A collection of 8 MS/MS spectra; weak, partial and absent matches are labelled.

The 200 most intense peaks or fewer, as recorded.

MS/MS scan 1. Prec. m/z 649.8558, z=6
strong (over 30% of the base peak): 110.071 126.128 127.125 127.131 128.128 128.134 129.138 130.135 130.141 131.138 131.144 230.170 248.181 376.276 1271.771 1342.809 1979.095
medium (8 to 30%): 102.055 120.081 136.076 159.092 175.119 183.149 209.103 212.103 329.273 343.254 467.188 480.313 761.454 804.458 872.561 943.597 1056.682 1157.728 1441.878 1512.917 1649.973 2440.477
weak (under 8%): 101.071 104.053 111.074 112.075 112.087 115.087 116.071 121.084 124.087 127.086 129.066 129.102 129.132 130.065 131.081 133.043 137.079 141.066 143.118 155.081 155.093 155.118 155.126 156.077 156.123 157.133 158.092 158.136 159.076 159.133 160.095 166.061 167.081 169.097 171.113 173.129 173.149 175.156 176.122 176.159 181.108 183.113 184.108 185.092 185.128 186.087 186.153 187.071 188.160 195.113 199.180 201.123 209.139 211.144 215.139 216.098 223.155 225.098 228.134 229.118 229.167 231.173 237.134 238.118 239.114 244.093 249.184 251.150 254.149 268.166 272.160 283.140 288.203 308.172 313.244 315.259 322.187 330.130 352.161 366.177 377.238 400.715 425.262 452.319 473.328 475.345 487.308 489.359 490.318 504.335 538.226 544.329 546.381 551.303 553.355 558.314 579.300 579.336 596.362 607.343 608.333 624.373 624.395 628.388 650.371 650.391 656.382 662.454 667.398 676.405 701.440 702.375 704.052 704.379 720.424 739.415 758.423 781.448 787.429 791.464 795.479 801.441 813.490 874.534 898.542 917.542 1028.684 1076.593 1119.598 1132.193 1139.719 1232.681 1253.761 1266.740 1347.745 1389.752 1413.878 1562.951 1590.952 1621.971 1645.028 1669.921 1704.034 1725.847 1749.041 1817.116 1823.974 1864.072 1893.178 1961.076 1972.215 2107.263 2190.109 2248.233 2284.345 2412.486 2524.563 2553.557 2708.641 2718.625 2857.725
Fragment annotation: y1+ +R = 175.119; y2+ +L = 288.203; y12+ = 1389.752; b4+ = 872.561; b5+ +A = 943.597; b6+ +L = 1056.682; b7+ +T = 1157.728; b8+ +N = 1271.771; b9+ +A = 1342.809; b10+ +V = 1441.878; b11+ +A = 1512.917; b12+ +H = 1649.973; b13+ +V = 1749.041; b14+ +D = 1864.072; b15+ +D = 1979.095; b16+++ +M = 704.052; y1-NH3+ = 158.092; y10-H2O++ = 607.343; y15-H2O+ = 1669.921; b7-H2O+ = 1139.719; b8-H2O+ = 1253.761; b15-H2O+ = 1961.076; a6+ = 1028.684; a10+ = 1413.878; a12+ = 1621.971; internal SA-CO = 131.081; internal SA-H2O = 141.066; internal AL-CO = 157.133; internal SA = 159.076; internal VA = 171.113; internal LS-CO = 173.129; internal AH-CO = 181.108; internal LS-H2O = 183.113; internal PN-CO = 184.108; internal AL = 185.128; internal NA = 186.087; internal AD = 187.071; internal LS = 201.123; internal AH = 209.103; internal HV-CO = 209.139; internal PN = 212.103; internal LT = 215.139; internal TN = 216.098; internal LH-CO = 223.155; internal DL = 229.118; internal HV = 237.134; internal LH = 251.150; internal ALS-H2O = 254.149; internal ALS = 272.160; internal PNA = 283.140; internal HK(ac) = 308.172; internal LHA = 322.187; internal VDD = 330.130; internal HVD = 352.161; internal DLH = 366.177; internal HVDD = 467.188; immonium M = 104.053; immonium H = 110.071; immonium R-NH3 = 112.087; immonium K(ac) = 143.118; intact tag = 230.170; reporter = 126.128; reporter = 127.125; reporter = 127.131; reporter = 128.128; reporter = 128.134; reporter = 129.132; reporter = 129.138; reporter = 130.135; reporter = 130.141; reporter = 131.138; reporter = 131.144; immonium H M+1 = 111.074; y1+ M+1 = 176.122; intact tag M+1 = 231.173
Sequences that fit:
1. (tmt)-K(tmt)VADALTNAVAHVDDMPNALSALSDLHAHK(ac)LR (strong, 90%)
Modified residues: a TMT 6/10/11-plex tag on the N-terminus, a TMT 6/10/11-plex tag on K1 and acetylation on K30
Intensity explained: 65%
From protein: Hemoglobin subunit alpha (HBA1, P69905)

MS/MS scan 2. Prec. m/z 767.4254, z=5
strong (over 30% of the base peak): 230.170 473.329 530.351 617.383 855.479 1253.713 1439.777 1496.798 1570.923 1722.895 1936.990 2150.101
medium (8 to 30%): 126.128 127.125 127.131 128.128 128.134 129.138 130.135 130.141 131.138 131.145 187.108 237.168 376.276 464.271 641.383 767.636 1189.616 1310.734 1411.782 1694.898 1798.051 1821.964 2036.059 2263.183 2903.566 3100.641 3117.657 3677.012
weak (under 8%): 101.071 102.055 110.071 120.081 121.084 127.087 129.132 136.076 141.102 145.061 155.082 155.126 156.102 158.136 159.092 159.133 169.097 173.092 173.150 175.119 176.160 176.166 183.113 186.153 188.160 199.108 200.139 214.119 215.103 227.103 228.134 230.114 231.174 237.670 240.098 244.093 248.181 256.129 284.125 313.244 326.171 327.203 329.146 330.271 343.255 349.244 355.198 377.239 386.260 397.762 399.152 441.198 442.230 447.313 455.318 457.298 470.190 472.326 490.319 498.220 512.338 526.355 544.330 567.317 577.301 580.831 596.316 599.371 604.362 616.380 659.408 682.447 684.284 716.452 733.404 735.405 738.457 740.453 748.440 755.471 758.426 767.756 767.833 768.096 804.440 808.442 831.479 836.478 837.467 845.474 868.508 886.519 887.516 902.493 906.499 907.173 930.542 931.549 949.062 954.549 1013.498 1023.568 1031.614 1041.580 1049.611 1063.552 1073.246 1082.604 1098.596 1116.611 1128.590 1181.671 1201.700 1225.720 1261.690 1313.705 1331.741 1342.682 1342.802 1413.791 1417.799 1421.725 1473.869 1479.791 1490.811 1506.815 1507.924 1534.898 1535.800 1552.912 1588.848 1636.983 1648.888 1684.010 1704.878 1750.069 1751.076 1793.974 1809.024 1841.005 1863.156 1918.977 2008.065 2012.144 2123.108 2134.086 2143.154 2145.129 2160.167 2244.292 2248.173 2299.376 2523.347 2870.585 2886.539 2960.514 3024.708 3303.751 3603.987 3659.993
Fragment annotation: y1+ +K(tmt) = 376.276; y2+ +P = 473.329; y2++ = 237.168; y3+ +G = 530.351; y4+ +S = 617.383; y5+ +V = 716.452; y6+ +D = 831.479; y7+ +V = 930.542; y9+ +AD = 1116.611; y10+ +K(tmt) = 1473.869; y11+ +P = 1570.923; y12+ +L = 1684.010; y13+ +N = 1798.051; y14++ +V = 949.062; y15+ +D = 2012.144; b1+ +(tmt)-F = 377.239; b2+ +S = 464.271; b7+ = 1253.713; b8+ +G = 1310.734; b9+ +E = 1439.777; b10+ +G = 1496.798; b12+ +PE = 1722.895; b13+ +V = 1821.964; b14+ +D = 1936.990; b15+ +V = 2036.059; b16+ +N = 2150.101; b17+ +L = 2263.183; b19+++ +PK(tmt) = 906.499; b21+ +AD = 2903.566; b23+ +VD = 3117.657; b25+ +VS = 3303.751; y2-H2O+ = 455.318; y3-H2O+ = 512.338; y4-H2O+ = 599.371; y9-H2O+ = 1098.596; y11-H2O+ = 1552.912; b3-H2O+ = 577.301; b12-H2O+ = 1704.878; b14-H2O+ = 1918.977; b21-NH3+ = 2886.539; b23-NH3+ = 3100.641; a1+ = 349.244; a3+ = 567.317; a7+ = 1225.720; a9+ = 1411.782; a12+ = 1694.898; a13+ = 1793.974; a15+ = 2008.065; internal PG-CO = 127.087; internal SG = 145.061; internal PG = 155.082; internal VS-H2O = 169.097; internal VS = 187.108; internal PE-CO = 199.108; internal NL-CO = 200.139; internal VN = 214.119; internal VD = 215.103; internal PE = 227.103; internal NL = 228.134; internal GEG = 244.093; internal EGP = 284.125; internal PEV = 326.171; internal VNL = 327.203; internal DVN = 329.146; internal PEVD = 441.198; internal DVNL = 442.230; internal PK(tmt)A = 526.355; internal K(tmt)GE = 544.330; internal PK(tmt)AD = 641.383; internal PGFK(tmt) = 659.408; internal NLPK(tmt) = 682.447; internal PK(tmt)ADV = 740.453; internal PGFK(tmt)GE = 845.474; internal PK(tmt)ADVD = 855.479; immonium E = 102.055; immonium F = 120.081; intact tag = 230.170; reporter = 126.128; reporter = 127.125; reporter = 127.131; reporter = 128.128; reporter = 128.134; reporter = 129.132; reporter = 129.138; reporter = 130.135; reporter = 130.141; reporter = 131.138; reporter = 131.145; immonium F M+1 = 121.084; intact tag M+1 = 231.174; y2++ M+1 = 237.670; y7+ M+1 = 931.549
Sequences that fit:
1. (tmt)-FSMPGFK(tmt)GEGPEVDVNLPK(tmt)ADVDVSGPK(tmt) (very strong, 99%)
Modified residues: a TMT 6/10/11-plex tag on the N-terminus, a TMT 6/10/11-plex tag on K7, a TMT 6/10/11-plex tag on K19 and a TMT 6/10/11-plex tag on K28
Intensity explained: 82%
From protein: Neuroblast differentiation-associated protein AHNAK (AHNAK, Q09666)

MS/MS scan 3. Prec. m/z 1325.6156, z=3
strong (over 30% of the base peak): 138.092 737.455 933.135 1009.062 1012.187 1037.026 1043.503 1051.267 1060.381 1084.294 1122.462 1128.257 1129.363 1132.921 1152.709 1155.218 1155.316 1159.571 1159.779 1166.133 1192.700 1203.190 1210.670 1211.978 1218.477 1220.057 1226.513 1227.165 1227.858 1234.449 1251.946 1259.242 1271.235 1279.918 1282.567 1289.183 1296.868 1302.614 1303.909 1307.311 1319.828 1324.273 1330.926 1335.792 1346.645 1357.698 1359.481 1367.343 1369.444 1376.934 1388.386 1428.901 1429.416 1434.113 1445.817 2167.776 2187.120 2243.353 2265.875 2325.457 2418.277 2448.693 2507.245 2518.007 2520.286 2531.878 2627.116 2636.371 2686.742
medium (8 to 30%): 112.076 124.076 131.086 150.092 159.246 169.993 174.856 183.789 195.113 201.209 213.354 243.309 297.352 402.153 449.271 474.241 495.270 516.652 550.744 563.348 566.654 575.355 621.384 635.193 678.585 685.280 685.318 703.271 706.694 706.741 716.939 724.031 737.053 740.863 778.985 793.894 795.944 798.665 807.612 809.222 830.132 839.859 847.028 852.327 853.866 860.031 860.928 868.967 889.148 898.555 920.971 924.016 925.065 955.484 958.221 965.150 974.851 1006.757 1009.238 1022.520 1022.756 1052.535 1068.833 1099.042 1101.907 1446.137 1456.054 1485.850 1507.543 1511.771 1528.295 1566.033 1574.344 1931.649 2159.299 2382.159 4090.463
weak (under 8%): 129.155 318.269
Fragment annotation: -
Sequences that fit: unassigned

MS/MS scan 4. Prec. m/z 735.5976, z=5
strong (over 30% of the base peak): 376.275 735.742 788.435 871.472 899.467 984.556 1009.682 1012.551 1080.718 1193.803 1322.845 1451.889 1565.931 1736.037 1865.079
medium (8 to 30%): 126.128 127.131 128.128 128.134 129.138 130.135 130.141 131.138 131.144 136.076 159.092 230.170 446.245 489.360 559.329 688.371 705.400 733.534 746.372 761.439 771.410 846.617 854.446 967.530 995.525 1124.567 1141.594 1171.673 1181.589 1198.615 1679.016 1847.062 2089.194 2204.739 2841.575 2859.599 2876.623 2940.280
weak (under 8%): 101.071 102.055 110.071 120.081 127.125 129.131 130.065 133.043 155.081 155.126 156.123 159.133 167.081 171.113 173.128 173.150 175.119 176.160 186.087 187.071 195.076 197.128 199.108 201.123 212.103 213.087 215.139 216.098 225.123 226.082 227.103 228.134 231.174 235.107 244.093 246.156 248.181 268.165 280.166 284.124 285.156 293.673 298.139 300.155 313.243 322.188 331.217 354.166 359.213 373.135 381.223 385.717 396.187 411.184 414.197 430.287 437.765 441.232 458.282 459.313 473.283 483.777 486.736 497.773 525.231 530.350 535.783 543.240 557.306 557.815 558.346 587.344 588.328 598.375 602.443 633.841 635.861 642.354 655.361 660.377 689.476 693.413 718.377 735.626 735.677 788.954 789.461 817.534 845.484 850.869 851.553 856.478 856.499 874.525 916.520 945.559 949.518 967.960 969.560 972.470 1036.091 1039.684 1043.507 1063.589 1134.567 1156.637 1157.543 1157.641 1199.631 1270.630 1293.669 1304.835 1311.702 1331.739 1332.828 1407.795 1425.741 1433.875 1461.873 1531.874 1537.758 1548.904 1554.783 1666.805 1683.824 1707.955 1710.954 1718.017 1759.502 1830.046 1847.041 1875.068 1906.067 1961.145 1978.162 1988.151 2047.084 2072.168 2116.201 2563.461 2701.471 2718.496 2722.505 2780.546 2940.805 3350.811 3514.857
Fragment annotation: y1+ +K(tmt) = 376.275; y2+ +L = 489.360; y3+ +I = 602.443; y4+ +S = 689.476; y6+ +GA = 817.534; b1+ +(tmt)-E = 359.213; b2+ +V = 458.282; b4+ +QC(cam) = 746.372; b6+ +PE = 972.470; b7+ +A = 1043.507; b8+ +N = 1157.543; b9+ +I = 1270.630; a1+ = 331.217; a2+ = 430.287; a3+ = 558.346; a4+ = 718.377; immonium Q = 101.071; immonium E = 102.055; immonium C(cam) = 133.043; immonium W = 159.092; intact tag = 230.170; reporter = 126.128; reporter = 127.125; reporter = 127.131; reporter = 128.128; reporter = 128.134; reporter = 129.131; reporter = 129.138; reporter = 130.135; reporter = 130.141; reporter = 131.138; reporter = 131.144; intact tag M+1 = 231.174
Sequences that fit:
1. (tmt)-EVQC(cam)PEANIDTALC(cam)K(tmt)ESPGLWGASILK(tmt) (strong, 90%)
Modified residues: a TMT 6/10/11-plex tag on the N-terminus, carbamidomethylation on C4, carbamidomethylation on C14, a TMT 6/10/11-plex tag on K15 and a TMT 6/10/11-plex tag on K27
Intensity explained: 18%
From protein: Protein AHNAK2 (AHNAK2, Q8IVF2)

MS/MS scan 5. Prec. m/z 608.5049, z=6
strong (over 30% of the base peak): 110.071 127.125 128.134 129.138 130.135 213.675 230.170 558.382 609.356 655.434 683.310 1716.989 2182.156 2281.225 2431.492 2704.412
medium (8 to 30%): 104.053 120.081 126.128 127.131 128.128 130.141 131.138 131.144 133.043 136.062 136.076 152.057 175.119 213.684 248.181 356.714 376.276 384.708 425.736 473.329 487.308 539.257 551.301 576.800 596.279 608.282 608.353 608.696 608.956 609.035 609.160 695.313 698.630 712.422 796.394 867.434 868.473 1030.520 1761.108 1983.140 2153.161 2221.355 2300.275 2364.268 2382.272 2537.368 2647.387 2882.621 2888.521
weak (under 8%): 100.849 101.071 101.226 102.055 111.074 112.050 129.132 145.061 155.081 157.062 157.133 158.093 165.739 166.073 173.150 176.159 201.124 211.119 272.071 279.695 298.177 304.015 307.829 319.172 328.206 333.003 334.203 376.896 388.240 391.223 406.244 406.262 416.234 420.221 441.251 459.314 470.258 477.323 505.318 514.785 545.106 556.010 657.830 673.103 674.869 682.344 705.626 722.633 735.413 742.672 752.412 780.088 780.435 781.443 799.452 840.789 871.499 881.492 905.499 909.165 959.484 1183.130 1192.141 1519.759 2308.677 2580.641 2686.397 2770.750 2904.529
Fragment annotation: -
Sequences that fit: none found

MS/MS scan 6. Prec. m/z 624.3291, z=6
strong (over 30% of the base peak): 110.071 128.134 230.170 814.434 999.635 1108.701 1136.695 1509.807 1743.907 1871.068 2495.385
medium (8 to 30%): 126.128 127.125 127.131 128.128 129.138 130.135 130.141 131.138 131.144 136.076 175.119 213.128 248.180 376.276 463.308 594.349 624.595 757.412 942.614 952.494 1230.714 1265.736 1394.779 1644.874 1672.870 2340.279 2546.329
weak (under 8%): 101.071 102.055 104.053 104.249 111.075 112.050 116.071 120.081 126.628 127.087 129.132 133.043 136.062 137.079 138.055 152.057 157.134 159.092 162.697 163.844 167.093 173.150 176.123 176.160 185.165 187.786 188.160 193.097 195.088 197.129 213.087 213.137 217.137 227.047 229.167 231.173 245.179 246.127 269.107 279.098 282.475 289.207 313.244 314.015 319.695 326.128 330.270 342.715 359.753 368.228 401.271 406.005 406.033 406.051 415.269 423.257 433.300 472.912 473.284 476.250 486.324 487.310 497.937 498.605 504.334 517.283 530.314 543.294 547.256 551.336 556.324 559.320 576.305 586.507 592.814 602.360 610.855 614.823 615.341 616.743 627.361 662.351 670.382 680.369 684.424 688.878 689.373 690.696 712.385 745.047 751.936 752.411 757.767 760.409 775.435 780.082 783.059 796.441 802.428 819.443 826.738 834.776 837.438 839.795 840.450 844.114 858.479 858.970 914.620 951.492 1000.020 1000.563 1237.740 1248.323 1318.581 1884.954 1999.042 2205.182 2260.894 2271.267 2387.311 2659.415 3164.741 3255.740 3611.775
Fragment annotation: y1+ +K(tmt) = 376.276; y2+ +S = 463.308; y3+ +M = 594.349; y4+ +Y = 757.412; y5+ +G = 814.434; y6+ +H = 951.492; y6++ = 476.250; y12+ = 1884.954; y16+++ = 783.059; b3++ +(tmt)-NK(tmt)Q = 415.269; b4+ +L = 942.614; b5+ +G = 999.635; b6+ +H = 1136.695; b7+ +E = 1265.736; b8+ +E = 1394.779; b9+ +D = 1509.807; b10+ +Y = 1672.870; b11+ +A = 1743.907; b14+ +LGK(tmt) = 2271.267; b14+++ = 757.767; b16+ +DC(cam) = 2546.329; b17+ +I = 2659.415; a4+ = 914.620; a6+ = 1108.701; a7+ = 1237.740; a10+ = 1644.874; internal GH-CO = 167.093; internal GH = 195.088; internal MH = 269.107; internal DY = 279.098; internal MHG = 326.128; internal K(tmt)Q = 486.324; internal GK(tmt)D = 530.314; immonium Q = 101.071; immonium E = 102.055; immonium M = 104.053; immonium H = 110.071; immonium C(cam) = 133.043; immonium Y = 136.076; intact tag = 230.170; reporter = 126.128; reporter = 127.125; reporter = 127.131; reporter = 128.128; reporter = 128.134; reporter = 129.132; reporter = 129.138; reporter = 130.135; reporter = 130.141; reporter = 131.138; reporter = 131.144; immonium H M+1 = 111.075; immonium Y M+1 = 137.079; intact tag M+1 = 231.173
Sequences that fit:
1. (tmt)-NK(tmt)QLGHEEDYALGK(tmt)DC(cam)IMHGYMSK(tmt) (very strong, 99%)
Modified residues: a TMT 6/10/11-plex tag on the N-terminus, a TMT 6/10/11-plex tag on K2, a TMT 6/10/11-plex tag on K14, carbamidomethylation on C16 and a TMT 6/10/11-plex tag on K24
Intensity explained: 70%
From protein: Beta-adrenergic receptor kinase 1 (GRK2, P25098)

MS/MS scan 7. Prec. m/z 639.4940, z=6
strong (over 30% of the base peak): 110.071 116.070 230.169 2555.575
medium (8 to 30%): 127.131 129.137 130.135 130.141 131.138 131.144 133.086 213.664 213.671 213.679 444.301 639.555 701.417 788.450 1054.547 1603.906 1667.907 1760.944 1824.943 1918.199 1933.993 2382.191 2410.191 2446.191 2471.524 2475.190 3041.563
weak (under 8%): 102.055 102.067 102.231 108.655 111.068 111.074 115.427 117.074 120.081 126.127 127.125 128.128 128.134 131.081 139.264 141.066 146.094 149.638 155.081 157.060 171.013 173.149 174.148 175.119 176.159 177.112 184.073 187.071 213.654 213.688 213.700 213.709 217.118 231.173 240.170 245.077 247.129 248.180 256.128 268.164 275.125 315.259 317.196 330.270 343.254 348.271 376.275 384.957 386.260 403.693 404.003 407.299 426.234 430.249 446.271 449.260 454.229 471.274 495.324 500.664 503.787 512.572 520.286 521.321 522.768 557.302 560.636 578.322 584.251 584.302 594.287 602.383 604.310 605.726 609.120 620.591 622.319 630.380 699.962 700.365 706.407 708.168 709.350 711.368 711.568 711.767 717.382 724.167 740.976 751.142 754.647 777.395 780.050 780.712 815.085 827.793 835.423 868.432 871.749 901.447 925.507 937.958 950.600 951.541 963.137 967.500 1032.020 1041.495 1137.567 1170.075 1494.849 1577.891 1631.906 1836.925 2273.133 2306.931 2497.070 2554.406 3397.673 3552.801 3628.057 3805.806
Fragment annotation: y1+ +P = 116.070; y2+ +T = 217.118; b1+ +(tmt)-L = 343.254; b2+ +T = 444.301; b3+ +W = 630.380; b4+ +A = 701.417; b5+ +S = 788.450; b6+ +H = 925.507; b7+ +E = 1054.547; b8++ +K(tmt) = 706.407; b8+++ = 471.274; b9+++ +M(ox) = 520.286; b11+ +HE = 1824.943; b14+++ +GDE = 709.350; y3-H2O+ = 256.128; b9-CH4SO+ = 1494.849; b10-CH4SO+ = 1631.906; b11-CH4SO+ = 1760.944; b17-CH4SO+ = 2273.133; b18-CH4SO+ = 2410.191; b21-CH4SO+ = 3041.563; a1+ = 315.259; a3+ = 602.383; internal PGL = 268.164; internal PGLGE = 454.229; immonium E = 102.055; immonium H = 110.071; intact tag = 230.169; reporter = 126.127; reporter = 127.125; reporter = 127.131; reporter = 128.128; reporter = 128.134; reporter = 129.137; reporter = 130.135; reporter = 130.141; reporter = 131.138; reporter = 131.144; immonium H M+1 = 111.074; y1+ M+1 = 117.074; intact tag M+1 = 231.173
Sequences that fit:
1. (tmt)-LTWASHEK(tmt)M(ox)HEGDEGPGHHHK(tmt)PGLGEGTP (strong, 90%)
Modified residues: a TMT 6/10/11-plex tag on the N-terminus, a TMT 6/10/11-plex tag on K8, oxidation on M9 and a TMT 6/10/11-plex tag on K21
Intensity explained: 50%
From protein: Protein S100-A9 (S100A9, P06702)

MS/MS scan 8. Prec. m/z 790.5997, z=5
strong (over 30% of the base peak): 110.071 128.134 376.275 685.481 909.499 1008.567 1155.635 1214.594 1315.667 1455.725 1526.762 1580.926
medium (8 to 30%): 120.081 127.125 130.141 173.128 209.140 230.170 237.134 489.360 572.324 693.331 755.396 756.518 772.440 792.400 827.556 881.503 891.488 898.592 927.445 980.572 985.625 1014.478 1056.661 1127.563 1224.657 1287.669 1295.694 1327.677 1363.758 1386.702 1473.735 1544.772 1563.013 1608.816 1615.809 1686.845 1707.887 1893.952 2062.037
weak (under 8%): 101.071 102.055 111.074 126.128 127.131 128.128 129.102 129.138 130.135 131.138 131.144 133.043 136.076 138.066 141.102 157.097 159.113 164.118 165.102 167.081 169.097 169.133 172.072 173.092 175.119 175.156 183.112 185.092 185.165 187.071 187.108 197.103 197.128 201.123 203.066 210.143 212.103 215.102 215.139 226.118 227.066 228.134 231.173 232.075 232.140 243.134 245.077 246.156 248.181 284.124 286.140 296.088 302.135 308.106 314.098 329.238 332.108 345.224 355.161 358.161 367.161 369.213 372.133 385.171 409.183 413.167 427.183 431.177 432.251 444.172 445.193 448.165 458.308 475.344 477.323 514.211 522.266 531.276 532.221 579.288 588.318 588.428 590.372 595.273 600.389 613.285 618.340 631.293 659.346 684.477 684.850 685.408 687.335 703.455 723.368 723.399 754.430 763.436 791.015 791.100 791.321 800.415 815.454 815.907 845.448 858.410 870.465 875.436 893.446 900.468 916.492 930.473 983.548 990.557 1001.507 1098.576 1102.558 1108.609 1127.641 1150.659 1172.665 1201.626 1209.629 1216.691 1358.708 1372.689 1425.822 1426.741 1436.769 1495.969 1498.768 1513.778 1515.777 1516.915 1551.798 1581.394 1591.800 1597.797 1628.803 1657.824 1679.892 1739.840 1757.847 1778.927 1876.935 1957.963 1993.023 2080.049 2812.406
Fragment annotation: -
Sequences that fit: not identified

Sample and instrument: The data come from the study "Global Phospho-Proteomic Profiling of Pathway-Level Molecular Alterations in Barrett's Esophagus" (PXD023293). The sample material stems from Homo sapiens. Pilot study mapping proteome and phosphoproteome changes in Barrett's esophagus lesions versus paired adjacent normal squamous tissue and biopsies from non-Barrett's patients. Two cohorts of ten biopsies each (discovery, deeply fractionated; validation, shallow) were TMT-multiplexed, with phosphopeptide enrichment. Proteolytic enzyme: trypsin. These spectra were measured on Q Exactive HF-X. Fragment m/z values are singly charged equivalents where a charge could be assigned, and as recorded otherwise.